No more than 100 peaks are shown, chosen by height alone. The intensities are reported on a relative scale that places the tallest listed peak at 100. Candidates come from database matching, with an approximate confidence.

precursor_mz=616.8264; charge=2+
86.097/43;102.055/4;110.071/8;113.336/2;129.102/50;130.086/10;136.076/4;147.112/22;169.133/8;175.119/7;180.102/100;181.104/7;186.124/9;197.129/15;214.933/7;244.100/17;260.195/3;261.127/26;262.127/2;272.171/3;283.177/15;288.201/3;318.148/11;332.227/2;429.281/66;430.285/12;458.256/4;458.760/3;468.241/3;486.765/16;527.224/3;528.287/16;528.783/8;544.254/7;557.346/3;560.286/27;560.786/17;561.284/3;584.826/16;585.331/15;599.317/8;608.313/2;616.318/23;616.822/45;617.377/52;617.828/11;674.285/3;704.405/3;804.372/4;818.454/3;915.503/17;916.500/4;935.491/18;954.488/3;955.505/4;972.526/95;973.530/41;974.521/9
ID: IM[Oxidation]GPNFQPGKK
Reliability: 0.99
Modifications: oxidation on M2; Monoisotopic mass: 1231.6383 Da; Precursor error: -0.1 ppm; Intensity explained: 66%; Bond coverage: 9 of 10; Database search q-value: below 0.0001; Organism: Nasonia vitripennis; Residues whose order the peaks leave open: G9-K10
Fragment matches: 86.097: Imm-L/I; 129.102: y1-H2O; 130.086: y1-NH3; 147.112: y1; 186.124: int. GK; 197.129: b2-CH4SO; 261.127: b2; 283.177: int. PGK; 318.148: b3; 332.227: y3; 429.281: y4; 430.285: y4 13C; 458.256: y8 2+; 458.760: y8 2+ 13C; 486.765: y9 2+; 528.287: y10-CH4SO 2+; 557.346: y5; 560.286: y10 2+; 560.786: y10 2+ 13C; 561.284: y10 2+ 13C2; 584.826: parent-CH4SO 2+; 585.331: parent-CH4SO 2+ 13C; 608.313: parent-NH3 2+; 616.822: parent 2+; 704.405: y6; 804.372: b7; 818.454: y7; 915.503: y8; 916.500: y8 13C; 955.505: y9-NH3; 972.526: y9; 973.530: y9 13C

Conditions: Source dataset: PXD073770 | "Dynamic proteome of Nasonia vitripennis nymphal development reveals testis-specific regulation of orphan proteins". Taxon: Nasonia vitripennis. Digestion enzyme: trypsin. Measurements were performed with Q Exactive HF as the instrument.